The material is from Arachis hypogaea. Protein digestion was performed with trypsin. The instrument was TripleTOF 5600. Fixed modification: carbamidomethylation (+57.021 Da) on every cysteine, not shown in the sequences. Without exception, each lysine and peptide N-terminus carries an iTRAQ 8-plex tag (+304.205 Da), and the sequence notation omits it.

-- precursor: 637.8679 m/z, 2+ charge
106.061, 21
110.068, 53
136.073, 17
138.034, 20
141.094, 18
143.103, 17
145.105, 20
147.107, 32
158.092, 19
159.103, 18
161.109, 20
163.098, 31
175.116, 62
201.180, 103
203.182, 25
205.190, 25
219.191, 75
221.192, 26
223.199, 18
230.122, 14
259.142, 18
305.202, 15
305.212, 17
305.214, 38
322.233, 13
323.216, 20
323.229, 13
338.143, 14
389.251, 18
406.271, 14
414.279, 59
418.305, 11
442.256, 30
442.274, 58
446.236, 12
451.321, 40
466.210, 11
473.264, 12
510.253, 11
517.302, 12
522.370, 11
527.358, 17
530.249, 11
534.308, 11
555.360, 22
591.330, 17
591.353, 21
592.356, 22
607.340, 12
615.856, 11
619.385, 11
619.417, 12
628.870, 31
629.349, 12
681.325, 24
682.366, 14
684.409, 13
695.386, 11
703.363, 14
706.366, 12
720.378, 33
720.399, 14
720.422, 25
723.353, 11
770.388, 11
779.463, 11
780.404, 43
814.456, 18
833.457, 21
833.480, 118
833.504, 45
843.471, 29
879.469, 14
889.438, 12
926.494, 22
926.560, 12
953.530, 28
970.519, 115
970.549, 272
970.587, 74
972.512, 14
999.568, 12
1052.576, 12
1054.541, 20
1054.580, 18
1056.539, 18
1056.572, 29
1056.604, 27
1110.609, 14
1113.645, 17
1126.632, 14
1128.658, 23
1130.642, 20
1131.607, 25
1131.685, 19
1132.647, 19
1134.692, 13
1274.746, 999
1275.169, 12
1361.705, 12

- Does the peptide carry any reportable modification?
  No.

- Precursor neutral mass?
  1273.721 Da = 2 × (m/z − 1.00728).

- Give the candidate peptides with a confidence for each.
  HIETTLTR, 99%

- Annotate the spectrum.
  175.12 (y1); 389.25 (y3); 591.35 (y5); 720.40 (y6); 833.48 (y7); 442.27 (b1); 555.36 (b2); 684.41 (b3); 999.57 (b6); 158.09 (y1-NH3); 259.14 (y2-NH3); 473.26 (y4-NH3); 703.36 (y6-NH3); 414.28 (a1); 527.36 (a2); 628.87 (precursor-H2O^2); 629.35 (precursor-NH3^2); 1274.75 (precursor); 110.07 (immonium H); 305.21 (cleaved tag)